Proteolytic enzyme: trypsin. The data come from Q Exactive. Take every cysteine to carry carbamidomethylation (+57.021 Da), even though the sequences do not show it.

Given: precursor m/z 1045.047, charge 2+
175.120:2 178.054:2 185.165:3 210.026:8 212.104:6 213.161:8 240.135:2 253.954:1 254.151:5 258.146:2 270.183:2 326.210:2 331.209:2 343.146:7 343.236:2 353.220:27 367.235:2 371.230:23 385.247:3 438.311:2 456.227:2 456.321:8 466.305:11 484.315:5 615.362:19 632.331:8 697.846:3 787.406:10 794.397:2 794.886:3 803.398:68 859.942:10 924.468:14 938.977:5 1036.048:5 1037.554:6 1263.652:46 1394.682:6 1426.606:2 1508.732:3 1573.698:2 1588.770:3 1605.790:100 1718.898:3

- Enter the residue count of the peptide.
  21 residues in total.

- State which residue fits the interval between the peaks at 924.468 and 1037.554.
  The difference is 113.086, which corresponds to leucine or isoleucine (L/I), residue mass 113.084.

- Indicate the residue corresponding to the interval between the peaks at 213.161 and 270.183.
  They sit 57.022 apart, and that matches glycine (G) (residue mass 57.021).

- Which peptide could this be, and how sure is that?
  IVGTIPNMPEIHGDGAGVGVR
Estimated confidence: confident, 99%

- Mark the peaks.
  1605.790 = y16 | 803.398 = y16²⁺ | 1263.652 = y13 | 353.220 = b4-H2O | 371.230 = b4 | 615.362 = y7 | 924.468 = y10 | 466.305 = b5-H2O | 787.406 = y9 | 859.942 = y17²⁺ | 632.331 = y13²⁺ | 213.161 = b2 | 456.321 = a5 | 343.146 = PNM internal | 212.104 = PN internal | 1037.554 = y11 | 1394.682 = y14 | 1036.048 = precursor-H2O²⁺ | 938.977 = y19²⁺ | 484.315 = b5 | 794.886 = y16-NH3²⁺ | 185.165 = a2 | 697.846 = y14²⁺ | 1588.770 = y16-NH3 | 1508.732 = y15 | 270.183 = b3 | 343.236 = a4 | 240.135 = VGT-H2O internal | 175.120 = y1 | 331.209 = y3 | 794.397 = y16-H2O²⁺ | 456.227 = IPNM internal | 258.146 = VGT internal

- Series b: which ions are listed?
  b2, b3, b4 and b5.